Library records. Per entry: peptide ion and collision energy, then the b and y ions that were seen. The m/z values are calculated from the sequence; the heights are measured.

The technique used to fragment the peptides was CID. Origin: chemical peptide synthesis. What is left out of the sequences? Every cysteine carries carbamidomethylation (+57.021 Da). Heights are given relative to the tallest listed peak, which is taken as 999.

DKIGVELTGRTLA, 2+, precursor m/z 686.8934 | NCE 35
<peaks>
1283.73: 1 (b12)
1170.65: 23 (b11)
1129.66: 389 (y11)
1069.60: 62 (b10)
1016.57: 918 (y10)
959.55: 147 (y9)
913.50: 19 (b9)
860.48: 736 (y8)
856.48: 114 (b8)
755.43: 122 (b7)
731.44: 371 (y7)
642.37: 999 (b12++)
642.35: 999 (b6)
629.38: 668 (y12++)
618.36: 340 (y6)
585.83: 234 (b11++)
565.33: 19 (y11++)
535.30: 84 (b10++)
517.31: 265 (y5)
513.30: 199 (b5)
508.79: 10 (y10++)
480.28: 2 (y9++)
460.29: 41 (y4)
457.25: 3 (b9++)
414.23: 45 (b4)
378.22: 3 (b7++)
366.22: 1 (y7++)
357.21: 186 (b3)
304.19: 14 (y3)
244.13: 84 (b2)
203.14: 2 (y2)
</peaks>

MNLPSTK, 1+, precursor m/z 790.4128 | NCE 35
<peaks>
659.37: 45 (y6)
644.31: 117 (b6)
545.33: 236 (y5)
543.26: 20 (b5)
456.23: 35 (b4)
432.25: 999 (y4)
359.17: 57 (b3)
335.19: 59 (y3)
248.16: 24 (y2)
246.09: 31 (b2)
</peaks>

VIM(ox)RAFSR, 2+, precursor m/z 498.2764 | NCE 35
<peaks>
821.43: 436 (b7)
783.39: 44 (y6)
734.40: 233 (b6)
636.36: 53 (y5)
587.33: 106 (b5)
516.30: 133 (b4)
480.26: 999 (y4)
411.22: 31 (b7++)
409.22: 237 (y3)
392.20: 104 (y6++)
367.70: 31 (b6++)
360.20: 224 (b3)
318.68: 133 (y5++)
294.17: 7 (b5++)
262.15: 135 (y2)
240.63: 29 (y4++)
213.16: 250 (b2)
175.12: 367 (y1)
</peaks>

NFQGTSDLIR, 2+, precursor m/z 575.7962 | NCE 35
<peaks>
976.47: 132 (b9)
889.47: 906 (y8)
863.39: 37 (b8)
761.42: 999 (y7)
750.31: 25 (b7)
704.39: 169 (y6)
635.28: 32 (b6)
603.35: 218 (y5)
548.25: 101 (b5)
518.77: 185 (y9++)
516.31: 116 (y4)
447.20: 77 (b4)
445.24: 228 (y8++)
401.29: 61 (y3)
390.18: 373 (b3)
288.20: 99 (y2)
262.12: 280 (b2)
175.12: 88 (y1)
</peaks>

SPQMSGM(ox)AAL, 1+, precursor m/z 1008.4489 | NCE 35
<peaks>
921.42: 32 (y9)
877.35: 999 (b9)
824.36: 155 (y8)
806.32: 547 (b8)
735.28: 135 (b7)
696.31: 115 (y7)
588.24: 44 (b6)
565.27: 114 (y6)
531.22: 64 (b5)
478.23: 15 (y5)
444.19: 50 (b4)
421.21: 7 (y4)
313.15: 7 (b3)
</peaks>

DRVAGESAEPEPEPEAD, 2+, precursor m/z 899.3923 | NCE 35
<peaks>
1682.75: 1 (y16)
1593.70: 4 (b15)
1526.65: 13 (y15)
1464.66: 1 (b14)
1427.58: 22 (y14)
1367.61: 542 (b13)
1356.54: 50 (y13)
1299.52: 9 (y12)
1238.56: 15 (b12)
1170.48: 118 (y11)
1141.51: 656 (b11)
1083.45: 34 (y10)
1012.47: 172 (b10)
1012.41: 172 (y9)
915.42: 999 (b9)
883.37: 605 (y8)
841.88: 23 (y16++)
832.87: 470 (b16++)
797.35: 163 (b15++)
786.37: 203 (b8)
786.32: 203 (y7)
732.83: 7 (b14++)
715.34: 37 (b7)
684.31: 11 (b13++)
657.27: 416 (y6)
628.30: 144 (b6)
619.79: 1 (b12++)
571.26: 1 (b11++)
560.22: 6 (y5)
499.26: 13 (b5)
442.24: 34 (b4)
431.18: 319 (y4)
393.69: 1 (b8++)
371.20: 11 (b3)
334.12: 2 (y3)
272.14: 6 (b2)
</peaks>

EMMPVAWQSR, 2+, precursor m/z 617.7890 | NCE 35
<peaks>
1105.53: 9 (y9)
1060.46: 54 (b9)
974.49: 232 (y8)
973.43: 214 (b8)
845.37: 74 (b7)
843.45: 999 (y7)
746.39: 57 (y6)
659.29: 59 (b6)
647.33: 474 (y5)
588.25: 106 (b5)
576.29: 398 (y4)
553.27: 105 (y9++)
489.18: 47 (b4)
487.75: 580 (y8++)
422.23: 598 (y7++)
392.13: 191 (b3)
390.21: 510 (y3)
373.70: 41 (y6++)
324.17: 20 (y5++)
262.15: 140 (y2)
261.09: 296 (b2)
175.12: 23 (y1)
</peaks>

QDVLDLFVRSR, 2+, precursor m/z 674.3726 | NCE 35
<peaks>
1219.68: 1 (y10)
1173.63: 22 (b10)
1104.65: 6 (y9)
1086.59: 9 (b9)
1005.58: 8 (y8)
930.49: 6 (b8)
892.50: 21 (y7)
831.42: 4 (b7)
777.47: 326 (y6)
684.36: 3 (b6)
610.34: 32 (y10++)
587.32: 17 (b10++)
571.27: 90 (b5)
552.83: 999 (y9++)
543.80: 13 (b9++)
517.32: 18 (y4)
503.30: 16 (y8++)
456.25: 8 (b4)
446.75: 19 (y7++)
418.25: 12 (y3)
389.24: 296 (y6++)
343.16: 35 (b3)
332.70: 7 (y5++)
262.15: 17 (y2)
244.09: 21 (b2)
</peaks>

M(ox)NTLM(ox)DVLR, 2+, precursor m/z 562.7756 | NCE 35
<peaks>
977.51: 107 (y8)
950.43: 139 (b8)
863.47: 873 (y7)
837.35: 196 (b7)
762.42: 999 (y6)
738.28: 189 (b6)
649.33: 883 (y5)
623.25: 135 (b5)
502.30: 494 (y4)
489.26: 41 (y8++)
476.22: 163 (b4)
432.24: 84 (y7++)
387.27: 314 (y3)
381.71: 20 (y6++)
363.13: 283 (b3)
325.17: 6 (y5++)
288.20: 787 (y2)
262.09: 717 (b2)
175.12: 170 (y1)
</peaks>

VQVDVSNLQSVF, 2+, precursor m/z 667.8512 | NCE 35
<peaks>
1235.63: 1 (y11)
1169.62: 114 (b11)
1107.57: 8 (y10)
1070.55: 90 (b10)
1008.50: 122 (y9)
983.52: 209 (b9)
893.47: 62 (y8)
855.46: 176 (b8)
794.40: 983 (y7)
742.37: 94 (b7)
707.37: 80 (y6)
628.33: 119 (b6)
593.33: 137 (y5)
541.30: 999 (b5)
480.25: 116 (y4)
442.23: 106 (b4)
352.19: 71 (y3)
327.20: 127 (b3)
265.15: 35 (y2)
228.13: 60 (b2)
</peaks>